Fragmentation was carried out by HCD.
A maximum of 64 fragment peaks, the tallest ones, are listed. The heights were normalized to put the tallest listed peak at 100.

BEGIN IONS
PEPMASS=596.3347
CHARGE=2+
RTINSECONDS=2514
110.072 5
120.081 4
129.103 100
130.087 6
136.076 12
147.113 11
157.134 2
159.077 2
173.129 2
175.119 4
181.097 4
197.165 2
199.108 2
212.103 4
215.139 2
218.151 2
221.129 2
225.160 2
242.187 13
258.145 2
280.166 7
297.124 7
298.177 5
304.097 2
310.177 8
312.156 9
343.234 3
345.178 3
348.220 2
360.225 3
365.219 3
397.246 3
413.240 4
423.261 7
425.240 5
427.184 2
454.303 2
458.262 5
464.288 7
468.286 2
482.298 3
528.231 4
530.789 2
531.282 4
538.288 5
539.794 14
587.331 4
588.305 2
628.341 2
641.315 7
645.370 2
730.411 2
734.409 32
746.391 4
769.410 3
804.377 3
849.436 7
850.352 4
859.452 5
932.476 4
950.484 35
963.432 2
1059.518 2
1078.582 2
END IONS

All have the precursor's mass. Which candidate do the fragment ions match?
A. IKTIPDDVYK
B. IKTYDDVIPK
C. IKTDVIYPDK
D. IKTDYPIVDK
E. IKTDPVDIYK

Pick E, IKTDPVDIYK. The matched b and y ions number 8 for A, 7 for B, 9 for C, 9 for D and 13 for E.

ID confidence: confident
Fragment ions: y1-18 129.103 | y1-17 130.087 | Imm-Y 136.076 | y1 147.113 | b2-17 225.160 | b2 242.187 | y2 310.177 | int. DPV 312.156 | b3 343.234 | int. KTD 345.178 | y3 423.261 | int. PVDI 425.240 | int. DPVD 427.184 | b4 458.262 | y9-18(2+) 530.789 | y9-17(2+) 531.282 | y4 538.288 | y9(2+) 539.794 | precursor-18(2+) 587.331 | int. PVDIY 588.305 | y6 734.409 | b7 769.410 | y7 849.436 | y8-18 932.476 | y8 950.484 | y9 1078.582